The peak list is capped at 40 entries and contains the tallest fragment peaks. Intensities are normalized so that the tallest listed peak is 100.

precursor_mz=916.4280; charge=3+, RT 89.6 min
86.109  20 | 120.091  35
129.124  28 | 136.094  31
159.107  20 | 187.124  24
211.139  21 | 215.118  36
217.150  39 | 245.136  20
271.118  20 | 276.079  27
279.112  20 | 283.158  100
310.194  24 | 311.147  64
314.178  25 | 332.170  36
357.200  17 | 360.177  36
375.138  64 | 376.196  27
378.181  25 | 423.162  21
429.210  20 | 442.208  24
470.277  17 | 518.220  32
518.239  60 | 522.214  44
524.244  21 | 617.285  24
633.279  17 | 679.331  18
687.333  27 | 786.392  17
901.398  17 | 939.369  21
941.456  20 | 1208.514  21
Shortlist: {"YFIDPFSADVSVVVFC(cam)DVYDVYK": "highly likely"}
Modifications: carbamidomethylation on C16
Molecular formula: C131H183N25O38S
Calculated mass: 2746.2877 Da
Mass error: -9.3 ppm
Share of listed intensity explained: 20%
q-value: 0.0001
Protein: Glutamine synthetase (glnA, P94845)
Protein positions: 84-106
Precursor neutral mass: 2746.262 Da
Peak identities: b2 (311.147) | y7-H2O²⁺ (442.208) | y8-H2O²⁺ (522.214) | y5 (687.333) | y6 (786.392) | y7 (901.398) | b8 (941.456) | y9 (1208.514)

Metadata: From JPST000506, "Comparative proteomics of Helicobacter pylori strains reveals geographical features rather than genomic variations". The proteins were cleaved with trypsin.